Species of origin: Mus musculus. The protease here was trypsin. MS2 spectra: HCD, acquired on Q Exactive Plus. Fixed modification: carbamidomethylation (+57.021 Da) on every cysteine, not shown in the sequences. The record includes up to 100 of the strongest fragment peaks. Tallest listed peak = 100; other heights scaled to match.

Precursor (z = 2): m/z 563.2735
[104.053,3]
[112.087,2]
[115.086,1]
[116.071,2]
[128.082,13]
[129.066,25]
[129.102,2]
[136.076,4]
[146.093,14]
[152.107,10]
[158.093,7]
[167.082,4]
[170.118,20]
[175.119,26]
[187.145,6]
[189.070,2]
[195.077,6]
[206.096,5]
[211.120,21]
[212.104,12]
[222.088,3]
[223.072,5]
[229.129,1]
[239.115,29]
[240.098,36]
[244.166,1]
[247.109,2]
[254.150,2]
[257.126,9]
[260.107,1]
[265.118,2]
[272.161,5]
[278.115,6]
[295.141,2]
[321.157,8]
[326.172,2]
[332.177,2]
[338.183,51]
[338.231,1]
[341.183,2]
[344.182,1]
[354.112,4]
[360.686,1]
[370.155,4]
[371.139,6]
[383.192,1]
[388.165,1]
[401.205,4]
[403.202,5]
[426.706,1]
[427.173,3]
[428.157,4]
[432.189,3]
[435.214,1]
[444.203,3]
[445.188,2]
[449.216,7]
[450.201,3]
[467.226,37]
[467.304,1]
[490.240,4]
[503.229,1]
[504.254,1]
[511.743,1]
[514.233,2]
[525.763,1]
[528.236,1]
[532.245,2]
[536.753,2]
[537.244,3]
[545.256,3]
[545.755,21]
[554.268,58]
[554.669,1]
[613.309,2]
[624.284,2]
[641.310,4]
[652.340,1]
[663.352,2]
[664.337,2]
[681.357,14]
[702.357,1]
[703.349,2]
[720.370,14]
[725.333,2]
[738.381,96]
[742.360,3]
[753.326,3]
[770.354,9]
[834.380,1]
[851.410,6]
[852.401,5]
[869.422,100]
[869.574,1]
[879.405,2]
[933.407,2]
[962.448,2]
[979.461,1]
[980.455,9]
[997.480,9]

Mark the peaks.
mz,ion
104.05,M immonium
112.09,R-NH3 immonium
136.08,Y immonium
158.09,y1-NH3
175.12,y1
189.07,int MG
229.13,a2
239.12,b2-H2O
240.10,b2-NH3
244.17,int GK[hydroxyisobutyryl]-CO
257.13,b2
260.11,int QM
272.16,int GK[hydroxyisobutyryl]
321.16,y2-NH3
326.17,int K[hydroxyisobutyryl]E-H2O
332.18,y4-H2O++
338.18,y2
341.18,y4++
344.18,int K[hydroxyisobutyryl]E
360.69,y5-H2O++
370.16,b3-H2O
371.14,b3-NH3
383.19,int GK[hydroxyisobutyryl]E-H2O
388.17,b3
401.21,int GK[hydroxyisobutyryl]E
403.20,int MGK[hydroxyisobutyryl]
426.71,y6-NH3++
427.17,b4-H2O
428.16,b4-NH3
435.21,y6++
445.19,b4
449.22,y3-H2O
450.20,y3-NH3
467.23,y3
490.24,y7-H2O++
532.25,int MGK[hydroxyisobutyryl]E
554.27,p-H2O++
641.31,b5-H2O
663.35,y4-H2O
664.34,y4-NH3
681.36,y4
720.37,y5-H2O
738.38,y5
770.35,b6-H2O
851.41,y6-H2O
852.40,y6-NH3
869.42,y6
979.46,y7-H2O
980.46,y7-NH3
997.48,y7

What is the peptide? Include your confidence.
1. QQMGK[hydroxyisobutyryl]EYR, 0.90

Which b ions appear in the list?
b2, b3 and b4.